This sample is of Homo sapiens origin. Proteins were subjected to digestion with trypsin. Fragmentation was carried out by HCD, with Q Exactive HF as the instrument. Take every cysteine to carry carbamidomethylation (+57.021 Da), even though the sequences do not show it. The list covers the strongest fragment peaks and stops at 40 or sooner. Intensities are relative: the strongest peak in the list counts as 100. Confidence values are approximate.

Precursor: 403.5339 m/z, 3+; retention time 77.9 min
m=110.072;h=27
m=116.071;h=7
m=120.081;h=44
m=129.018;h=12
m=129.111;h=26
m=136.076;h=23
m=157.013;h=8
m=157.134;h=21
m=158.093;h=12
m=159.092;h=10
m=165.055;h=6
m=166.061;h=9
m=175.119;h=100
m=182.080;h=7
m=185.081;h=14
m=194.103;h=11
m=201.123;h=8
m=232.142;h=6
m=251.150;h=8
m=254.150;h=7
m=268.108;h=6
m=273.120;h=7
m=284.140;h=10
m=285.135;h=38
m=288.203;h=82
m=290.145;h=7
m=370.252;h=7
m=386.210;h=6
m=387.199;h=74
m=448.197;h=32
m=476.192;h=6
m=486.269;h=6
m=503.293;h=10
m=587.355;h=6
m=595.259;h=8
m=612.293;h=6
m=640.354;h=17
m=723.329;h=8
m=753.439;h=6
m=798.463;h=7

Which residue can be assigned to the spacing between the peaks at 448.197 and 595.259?
Gap of 147.062 observed, consistent with residue mass 147.068 for phenylalanine (F).

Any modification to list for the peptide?
No reportable modification.

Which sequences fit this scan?
FHYFQVPDR [99%]

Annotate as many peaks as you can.
m/z 110.07: imm. H
m/z 120.08: imm. F
m/z 136.08: imm. Y
m/z 158.09: y1-NH3
m/z 175.12: y1
m/z 194.10: y3^2+
m/z 273.12: y2-NH3
m/z 285.14: b2
m/z 290.15: y2
m/z 387.20: y3
m/z 448.20: b3
m/z 486.27: y4
m/z 595.26: b4
m/z 723.33: b5

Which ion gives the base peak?
Peak at m/z 175.119, assigned y1: the last residue (R), charge 1+.

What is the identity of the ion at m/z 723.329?
The peak at m/z 723.329 comes from b5, that is, the first 5 residues (FHYFQ), charge 1+.

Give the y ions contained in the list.
y1, y2, y3 and y4.

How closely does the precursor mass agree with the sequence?
m/z (calc) = 403.5331; error = +2.0 ppm.